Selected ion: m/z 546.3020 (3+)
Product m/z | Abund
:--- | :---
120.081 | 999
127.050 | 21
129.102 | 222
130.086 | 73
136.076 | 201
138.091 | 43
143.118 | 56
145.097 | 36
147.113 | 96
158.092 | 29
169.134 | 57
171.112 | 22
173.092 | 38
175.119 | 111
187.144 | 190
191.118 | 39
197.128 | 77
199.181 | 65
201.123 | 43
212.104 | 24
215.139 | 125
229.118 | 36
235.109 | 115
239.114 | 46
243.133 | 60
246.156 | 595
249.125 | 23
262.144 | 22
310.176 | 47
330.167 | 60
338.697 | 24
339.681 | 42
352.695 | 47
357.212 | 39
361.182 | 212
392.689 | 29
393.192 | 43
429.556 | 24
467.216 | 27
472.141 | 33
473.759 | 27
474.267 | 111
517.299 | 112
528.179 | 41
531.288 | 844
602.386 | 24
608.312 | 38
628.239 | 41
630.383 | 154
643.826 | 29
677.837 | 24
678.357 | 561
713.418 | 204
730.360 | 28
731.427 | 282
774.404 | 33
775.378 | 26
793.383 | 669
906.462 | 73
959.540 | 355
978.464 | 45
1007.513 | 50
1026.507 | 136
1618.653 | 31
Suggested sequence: KLSSTLTLDFGIDAR
Match confidence: confident, 99%
Lower-ranked matches: none
PTMs: none | Theoretical neutral mass: 1635.8832 Da | Protein: TonB-dependent Receptor Plug Domain (SAMN05444388_10978, A0A1M5S0F2) | Residues the ladder does not order: K1-T5
Assigned peaks:
m/z 175.119: y(1) +R
m/z 246.156: y(2) +A
m/z 361.182: y(3) +D
m/z 474.267: y(4) +I
m/z 531.288: y(5) +G
m/z 678.357: y(6) +F
m/z 339.681: y(6)++
m/z 793.383: y(7) +D
m/z 906.462: y(8) +L
m/z 1007.513: y(9) +T
m/z 517.299: b(5)
m/z 630.383: b(6) +L
m/z 731.427: b(7) +T
m/z 959.540: b(9) +LD
m/z 158.092: y(1)-NH3
m/z 775.378: y(7)-H2O
m/z 713.418: b(7)-H2O
m/z 357.212: b(7)-H2O++
m/z 602.386: a(6)
m/z 143.118: internal GI-CO
m/z 171.112: internal GI
m/z 187.144: internal TL-CO
m/z 197.128: internal TL-H2O
m/z 201.123: internal LS
m/z 215.139: internal TL
m/z 229.118: internal LD
m/z 330.167: internal TLD
m/z 120.081: imm F

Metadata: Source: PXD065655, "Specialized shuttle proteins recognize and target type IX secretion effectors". Sample organism: Flavobacterium johnsoniae. Experimental condition: strain: CJ1827 (streptomycin-resistant derivative of ATCC 17061); material: cell lysate; medium: Casitone Yeast Extract (CYE); extract: anti-GFP co-immunoprecipitation after DSSO cross-linking. Cleaved with trypsin. Acquisition was done on Q Exactive Plus. Fragment peaks have been charge-reduced to 1+ wherever their charge could be determined.